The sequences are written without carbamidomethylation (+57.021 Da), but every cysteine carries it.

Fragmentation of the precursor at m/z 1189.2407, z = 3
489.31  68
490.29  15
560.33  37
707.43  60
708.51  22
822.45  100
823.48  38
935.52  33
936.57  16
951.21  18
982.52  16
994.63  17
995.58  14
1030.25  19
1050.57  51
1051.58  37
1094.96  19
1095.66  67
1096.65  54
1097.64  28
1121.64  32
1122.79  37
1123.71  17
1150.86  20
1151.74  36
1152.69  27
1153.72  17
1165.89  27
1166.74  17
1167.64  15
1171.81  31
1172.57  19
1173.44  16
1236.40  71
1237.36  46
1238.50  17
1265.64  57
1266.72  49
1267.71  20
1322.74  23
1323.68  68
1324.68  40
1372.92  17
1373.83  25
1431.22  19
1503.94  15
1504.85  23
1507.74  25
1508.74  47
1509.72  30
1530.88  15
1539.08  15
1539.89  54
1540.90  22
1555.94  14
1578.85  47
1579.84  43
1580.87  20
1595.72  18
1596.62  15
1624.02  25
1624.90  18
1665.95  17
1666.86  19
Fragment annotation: 489.31 = y_4, 560.33 = y_5, 707.43 = y_6, 822.45 = y_7, 935.52 = y_8, 1050.57 = y_9, 1121.64 = y_10, 1323.68 = y_12, 1508.74 = y_14, 1595.72 = y_15, 1666.86 = y_16, 951.21 = y_18++, 994.63 = y_19++, 1030.25 = y_20++, 1122.79 = y_23++, 1150.86 = y_24++, 1236.40 = y_26++, 982.52 = b_10, 1095.66 = b_11, 1265.64 = b_13, 1322.74 = b_14, 1578.85 = b_18, 1665.95 = b_19, 1165.89 = b_26++, 1372.92 = b_30++, 1503.94 = b_32++, 490.29 = y_4 isotope, 708.51 = y_6 isotope, 823.48 = y_7 isotope, 936.57 = y_8 isotope, 1051.58 = y_9 isotope, 1096.65 = b_11 isotope, 1266.72 = b_13 isotope, 1324.68 = y_12 isotope, 1509.72 = y_14 isotope, 1579.84 = b_18 isotope, 1596.62 = y_15 isotope
What it could be:
1. LIVLGGPAM(ox)NIGLGGGAASSM(ox)ASGQSDADLDFASVQR (almost certain, 99%)
Elemental formula: C149H245N43O54S2 | Mass error: -5.2 ppm | Matched intensity: 69% | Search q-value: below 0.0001 | Observed mass: 3564.700 Da

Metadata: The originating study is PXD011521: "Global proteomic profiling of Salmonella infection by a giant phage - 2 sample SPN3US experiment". Enzyme used for proteolysis: trypsin. Analysis was carried out on LTQ Orbitrap Velos. Low-resolution MS/MS; allow 0.5 m/z on fragment masses.